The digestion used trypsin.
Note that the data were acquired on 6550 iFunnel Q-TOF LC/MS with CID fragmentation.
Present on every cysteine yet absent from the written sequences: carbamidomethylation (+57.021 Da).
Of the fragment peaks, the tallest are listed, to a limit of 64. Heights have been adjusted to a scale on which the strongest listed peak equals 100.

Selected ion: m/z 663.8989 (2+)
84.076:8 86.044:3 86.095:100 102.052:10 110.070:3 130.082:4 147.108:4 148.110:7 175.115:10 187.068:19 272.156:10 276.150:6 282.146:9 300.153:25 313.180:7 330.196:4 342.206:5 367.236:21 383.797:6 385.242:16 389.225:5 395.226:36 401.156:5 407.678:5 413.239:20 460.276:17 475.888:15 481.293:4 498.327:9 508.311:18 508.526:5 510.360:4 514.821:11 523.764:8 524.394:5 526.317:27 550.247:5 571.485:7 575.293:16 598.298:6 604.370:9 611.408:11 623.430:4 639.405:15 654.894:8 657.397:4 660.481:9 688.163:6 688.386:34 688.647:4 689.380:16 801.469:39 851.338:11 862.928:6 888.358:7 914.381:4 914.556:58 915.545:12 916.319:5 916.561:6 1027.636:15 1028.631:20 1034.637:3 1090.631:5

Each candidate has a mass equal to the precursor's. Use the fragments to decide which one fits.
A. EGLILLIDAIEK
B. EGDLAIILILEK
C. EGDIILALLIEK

The answer is A, EGLILLIDAIEK.

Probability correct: 99%
Fragment assignments: immonium L/I = 86.095 | y8 = 914.556 | y7 = 801.469 | b4-H2O = 395.226 | y6 = 688.386 | b5 = 526.317 | b3 = 300.153 | b4 = 413.239 | b2 = 187.068 | b5-H2O = 508.311 | y4 = 460.276 | a4 = 385.242 | y5 = 575.293 | b6 = 639.405 | y9 = 1027.636 | a6 = 611.408 | a3 = 272.156 | a5 = 498.327 | b3-H2O = 282.146 | precursor-H2O(2+) = 654.894 | y2 = 276.150